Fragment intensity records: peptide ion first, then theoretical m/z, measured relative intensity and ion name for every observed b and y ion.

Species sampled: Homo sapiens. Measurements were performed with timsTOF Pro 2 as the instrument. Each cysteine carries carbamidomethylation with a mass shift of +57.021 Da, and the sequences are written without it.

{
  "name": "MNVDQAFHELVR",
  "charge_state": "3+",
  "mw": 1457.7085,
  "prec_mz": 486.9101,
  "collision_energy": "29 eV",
  "m_z": [327.190,387.271,500.272,516.314,557.786,607.320,653.373,800.441,871.478,1114.564],
  "intensity": [41,27,100,38,83,11,21,49,20,35],
  "label": ["y5++","y3","y8++","y4","y9++","y10++","y5","y6","y7","y9"]
}

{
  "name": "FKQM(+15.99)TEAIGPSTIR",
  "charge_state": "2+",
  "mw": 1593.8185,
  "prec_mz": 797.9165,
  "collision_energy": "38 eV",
  "m_z": [404.229,551.265,573.336,630.357,652.312,743.441,814.478,965.476,1022.498,1044.568,1191.604,1319.662],
  "intensity": [71,57,100,79,23,44,38,30,11,24,28,42],
  "label": ["b3","b4","y5","y6","b5","y7","y8","b8","b9","y10","y11","y12"]
}

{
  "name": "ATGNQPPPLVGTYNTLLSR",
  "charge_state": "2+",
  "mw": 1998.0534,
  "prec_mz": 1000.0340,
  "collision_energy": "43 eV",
  "m_z": [344.156,375.235,472.215,488.319,569.268,666.321,703.410,876.457,967.521,975.526,1024.542,1123.611,1296.658,1333.747,1430.800,1527.853,1655.911],
  "intensity": [100,58,100,44,70,23,24,34,9,10,9,45,11,11,48,9,25],
  "label": ["b4","y3","b5","y4","b6","b7","y6","b9","y8","b10","y9","y10","b13","y12","y13","y14","y15"]
}

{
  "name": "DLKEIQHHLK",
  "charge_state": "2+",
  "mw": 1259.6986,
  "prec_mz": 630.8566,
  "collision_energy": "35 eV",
  "m_z": [260.197,357.213,397.256,486.256,534.315,599.340,662.373,775.457,864.457,904.500,1032.595],
  "intensity": [18,32,40,56,34,85,100,19,71,16,16],
  "label": ["y2","b3","y3","b4","y4","b5","y5","y6","b7","y7","y8"]
}

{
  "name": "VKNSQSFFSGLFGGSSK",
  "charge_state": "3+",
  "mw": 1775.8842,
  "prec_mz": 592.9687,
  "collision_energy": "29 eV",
  "m_z": [234.145,321.177,435.220,582.288,644.336,695.372,718.346,752.394,775.368,791.405,815.897,839.415,839.426,986.494,1082.526,1133.563],
  "intensity": [34,100,91,26,65,44,44,24,11,67,38,57,11,55,10,11],
  "label": ["y2","y3","y5","y6","b6","y7","y14++","y8","y15++","b7","b16++","y16++","y9","y10","b10","y11"]
}